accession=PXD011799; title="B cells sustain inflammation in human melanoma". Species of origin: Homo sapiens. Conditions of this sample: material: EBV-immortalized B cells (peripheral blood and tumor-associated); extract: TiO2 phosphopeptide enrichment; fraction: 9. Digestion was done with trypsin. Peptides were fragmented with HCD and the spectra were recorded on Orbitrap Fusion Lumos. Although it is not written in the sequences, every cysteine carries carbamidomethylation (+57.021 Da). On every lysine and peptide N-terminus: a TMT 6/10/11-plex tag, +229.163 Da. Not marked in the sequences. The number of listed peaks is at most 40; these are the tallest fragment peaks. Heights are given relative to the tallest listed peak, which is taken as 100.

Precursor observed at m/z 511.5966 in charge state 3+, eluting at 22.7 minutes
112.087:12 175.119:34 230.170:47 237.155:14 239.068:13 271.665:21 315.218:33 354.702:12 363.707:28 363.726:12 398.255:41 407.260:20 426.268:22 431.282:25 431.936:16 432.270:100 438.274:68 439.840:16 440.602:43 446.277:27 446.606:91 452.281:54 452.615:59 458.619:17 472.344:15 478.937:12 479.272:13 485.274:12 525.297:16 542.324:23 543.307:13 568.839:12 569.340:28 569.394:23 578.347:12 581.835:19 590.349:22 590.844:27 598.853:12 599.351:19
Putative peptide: SRS[+79.9663]PS[+79.9663]PKR 0.90; S[+79.9663]RSPS[+79.9663]PKR 0.05
Same sequence; the site is what is uncertain.
Monoisotopic mass: 1531.7679 Da | Explained intensity: 23% | Cleavages seen: 3 of 7 | Observed mass: 1531.768 Da | Order not shown by the fragments: S1-R2, S3-S5, P6-K7
Assignments, taking the likeliest candidate:
112.087 12 Imm-R-NH3
175.119 34 y1
230.170 47 intact tag
237.155 14 b2++
239.068 13 unknown
271.665 21 b3-H3PO4++
315.218 33 y3++
354.702 12 unknown
363.707 28 unknown
363.726 12 unknown
398.255 41 y5-H3PO4++
407.260 20 unknown
426.268 22 unknown
431.282 25 unknown
431.936 16 unknown
432.270 100 unknown
438.274 68 unknown
439.840 16 unknown
440.602 43 unknown
446.277 27 unknown
446.606 91 unknown
452.281 54 unknown
452.615 59 unknown
458.619 17 unknown
472.344 15 unknown
478.937 12 prec-H3PO4+++
479.272 13 prec-H3PO4+++ M+1
485.274 12 unknown
525.297 16 unknown
542.324 23 b3-H3PO4
543.307 13 unknown
568.839 12 unknown
569.340 28 unknown
569.394 23 unknown
578.347 12 unknown
581.835 19 unknown
590.349 22 unknown
590.844 27 unknown
598.853 12 unknown
599.351 19 unknown